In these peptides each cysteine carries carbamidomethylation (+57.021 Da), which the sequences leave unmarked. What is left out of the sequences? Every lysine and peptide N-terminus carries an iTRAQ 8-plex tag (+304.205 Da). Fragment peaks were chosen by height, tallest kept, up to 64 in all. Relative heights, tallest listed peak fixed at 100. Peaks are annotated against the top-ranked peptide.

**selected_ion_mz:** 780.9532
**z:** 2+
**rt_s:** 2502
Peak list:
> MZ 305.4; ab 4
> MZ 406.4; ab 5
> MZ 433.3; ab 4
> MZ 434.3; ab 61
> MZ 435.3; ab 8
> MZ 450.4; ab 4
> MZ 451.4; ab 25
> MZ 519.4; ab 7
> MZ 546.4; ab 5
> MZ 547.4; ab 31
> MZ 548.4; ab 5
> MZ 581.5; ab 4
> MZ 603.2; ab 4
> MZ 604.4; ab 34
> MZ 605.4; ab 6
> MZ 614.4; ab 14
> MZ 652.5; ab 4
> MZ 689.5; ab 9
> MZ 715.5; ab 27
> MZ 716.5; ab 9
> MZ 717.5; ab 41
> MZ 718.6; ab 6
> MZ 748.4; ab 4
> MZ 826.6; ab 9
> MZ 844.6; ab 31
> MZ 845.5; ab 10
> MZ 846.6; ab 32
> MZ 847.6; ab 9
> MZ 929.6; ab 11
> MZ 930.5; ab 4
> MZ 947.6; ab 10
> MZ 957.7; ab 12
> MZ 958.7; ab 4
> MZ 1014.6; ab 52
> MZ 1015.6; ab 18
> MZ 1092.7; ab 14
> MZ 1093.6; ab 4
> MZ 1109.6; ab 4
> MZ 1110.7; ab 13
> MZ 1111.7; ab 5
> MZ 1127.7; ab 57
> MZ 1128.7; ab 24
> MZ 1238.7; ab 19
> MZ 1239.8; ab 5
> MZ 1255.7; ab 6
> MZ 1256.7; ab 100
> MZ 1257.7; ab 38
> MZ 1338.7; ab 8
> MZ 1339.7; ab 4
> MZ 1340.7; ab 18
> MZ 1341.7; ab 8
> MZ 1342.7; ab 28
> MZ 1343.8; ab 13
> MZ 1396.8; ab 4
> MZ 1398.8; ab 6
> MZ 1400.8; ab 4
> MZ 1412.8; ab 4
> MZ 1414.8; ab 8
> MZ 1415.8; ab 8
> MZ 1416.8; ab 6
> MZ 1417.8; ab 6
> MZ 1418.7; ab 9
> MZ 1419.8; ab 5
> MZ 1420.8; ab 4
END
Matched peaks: y1 +K 451.4 | y2 +Y 614.4 | y3 +T 715.5 | y4 +E 844.6 | y5 +L 957.7 | y6 +G 1014.6 | y7 +L 1127.7 | b1 +E 434.3 | b2 +L 547.4 | b3 +G 604.4 | b4 +L 717.5 | b5 +E 846.6 | b6 +T 947.6 | b7 +Y 1110.7 | y1-H2O 433.3 | y4-H2O 826.6 | y7-H2O 1109.6 | b6-H2O 929.6 | b7-H2O 1092.7 | a1 406.4 | a2 519.4 | a4 689.5 | b1 isotope 435.3 | b2 isotope 548.4 | b3 isotope 605.4 | y3 isotope 716.5 | b4 isotope 718.6 | y4 isotope 845.5 | b5 isotope 847.6 | b6-H2O isotope 930.5 | y5 isotope 958.7 | y6 isotope 1015.6 | b7-H2O isotope 1093.6 | b7 isotope 1111.7 | y7 isotope 1128.7
Top hit: ELGLETYK (0.80); else ELGIETYK (0.20)

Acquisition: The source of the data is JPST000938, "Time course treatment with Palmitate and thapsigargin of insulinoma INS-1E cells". The sample under study is from Rattus rattus. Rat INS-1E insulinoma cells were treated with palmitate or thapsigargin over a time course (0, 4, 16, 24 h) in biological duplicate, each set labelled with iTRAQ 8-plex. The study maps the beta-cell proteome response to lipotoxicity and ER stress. Recorded for this sample: material: INS-1E insulinoma cells; strain: INS-1E. Protease used: trypsin. The peptide ions were fragmented by CID; the mass spectrometer was LTQ Orbitrap Velos. Fragment m/z values are accurate only to about 0.5.